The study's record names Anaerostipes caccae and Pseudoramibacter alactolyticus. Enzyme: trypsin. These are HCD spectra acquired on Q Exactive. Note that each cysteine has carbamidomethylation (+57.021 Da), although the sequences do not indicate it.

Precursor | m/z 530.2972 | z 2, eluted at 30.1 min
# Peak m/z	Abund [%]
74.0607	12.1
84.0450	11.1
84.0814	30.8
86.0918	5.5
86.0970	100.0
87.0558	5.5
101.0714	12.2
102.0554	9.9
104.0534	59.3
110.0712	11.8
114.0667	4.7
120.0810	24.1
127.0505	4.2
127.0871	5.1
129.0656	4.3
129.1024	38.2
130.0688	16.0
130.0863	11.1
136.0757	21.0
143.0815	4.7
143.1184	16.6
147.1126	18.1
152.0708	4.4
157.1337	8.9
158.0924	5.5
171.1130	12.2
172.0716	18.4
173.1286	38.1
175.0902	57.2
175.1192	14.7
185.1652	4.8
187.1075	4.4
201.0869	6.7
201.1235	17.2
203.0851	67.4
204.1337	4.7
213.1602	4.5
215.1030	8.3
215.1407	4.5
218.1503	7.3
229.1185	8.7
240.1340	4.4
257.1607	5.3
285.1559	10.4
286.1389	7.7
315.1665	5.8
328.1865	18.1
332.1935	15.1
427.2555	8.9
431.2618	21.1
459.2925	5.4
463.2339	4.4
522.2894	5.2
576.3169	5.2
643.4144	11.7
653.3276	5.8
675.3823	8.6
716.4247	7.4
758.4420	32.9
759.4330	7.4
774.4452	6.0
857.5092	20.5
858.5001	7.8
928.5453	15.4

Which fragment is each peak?
* 84.0814 = imm(K-NH3)
* 86.0970 = imm(L/I)
* 87.0558 = imm(N)
* 104.0534 = imm(M)
* 129.1024 = y(1)-H2O
* 130.0863 = y(1)-NH3
* 143.1184 = internal-AV-CO
* 147.1126 = y(1)
* 171.1130 = internal-AV
* 175.0902 = a(2)
* 185.1652 = internal-IV-CO
* 187.1075 = internal-VD-CO
* 201.1235 = y(2)-NH3
* 203.0851 = b(2)
* 213.1602 = internal-IV
* 215.1030 = internal-VD
* 218.1503 = y(2)
* 229.1185 = internal-DI
* 285.1559 = internal-VNA
* 286.1389 = internal-AVD
* 315.1665 = y(3)-NH3
* 328.1865 = internal-VDI
* 332.1935 = y(3)
* 427.2555 = internal-VDIV
* 431.2618 = y(4)
* 643.4144 = y(6)
* 758.4420 = y(7)
* 857.5092 = y(8)
* 928.5453 = y(9)

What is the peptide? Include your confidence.
#1 MAVDIVVNAK - near certain

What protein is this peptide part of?
Gamma-glutamyl phosphate reductase (proA, B0MDN2, Anaerostipes caccae), residues 237 to 246.

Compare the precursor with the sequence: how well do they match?
The m/z should be 530.2970 in theory, so the error is +0.4 ppm.